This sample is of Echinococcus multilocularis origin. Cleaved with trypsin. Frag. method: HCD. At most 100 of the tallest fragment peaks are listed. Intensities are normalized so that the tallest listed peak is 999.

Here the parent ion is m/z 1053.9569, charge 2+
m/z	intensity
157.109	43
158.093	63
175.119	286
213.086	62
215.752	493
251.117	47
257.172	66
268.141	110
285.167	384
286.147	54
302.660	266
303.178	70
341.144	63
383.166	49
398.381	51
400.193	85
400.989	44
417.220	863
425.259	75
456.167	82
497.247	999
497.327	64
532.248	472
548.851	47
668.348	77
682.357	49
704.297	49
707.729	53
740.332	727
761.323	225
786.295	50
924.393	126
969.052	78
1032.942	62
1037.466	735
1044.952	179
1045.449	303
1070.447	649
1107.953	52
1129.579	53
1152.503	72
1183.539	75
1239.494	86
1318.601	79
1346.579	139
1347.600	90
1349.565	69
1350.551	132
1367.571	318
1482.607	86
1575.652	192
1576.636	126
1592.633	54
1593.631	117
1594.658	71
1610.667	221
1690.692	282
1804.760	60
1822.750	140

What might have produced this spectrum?
AGRPDQDQSDLYGGDDNQR, very high

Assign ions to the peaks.
497.25 -> b_5 | 417.22 -> y_3 | 1037.47 -> y_9 | 740.33 -> b_7 | 1070.45 -> b_10 | 532.25 -> y_4 | 285.17 -> b_3 | 1367.57 -> y_12 | 1045.45 -> precursor-NH3^2+ | 175.12 -> y_1 | 1690.69 -> b_16 | 761.32 -> y_7 | 1610.67 -> y_14 | 1575.65 -> b_15 | 1044.95 -> precursor-H2O^2+ | 1822.75 -> y_16 | 1350.55 -> y_12-NH3 | 1593.63 -> y_14-NH3 | 268.14 -> b_3-NH3 | 1482.61 -> y_13 | 400.19 -> y_3-NH3 | 1183.54 -> b_11 | 1152.50 -> y_10 | 303.18 -> y_2 | 1349.57 -> y_12-H2O | 257.17 -> a_3 | 158.09 -> y_1-NH3 | 341.14 -> int PDQ | 213.09 -> int PD | 286.15 -> y_2-NH3 | 704.30 -> y_6 | 157.11 -> y_1-H2O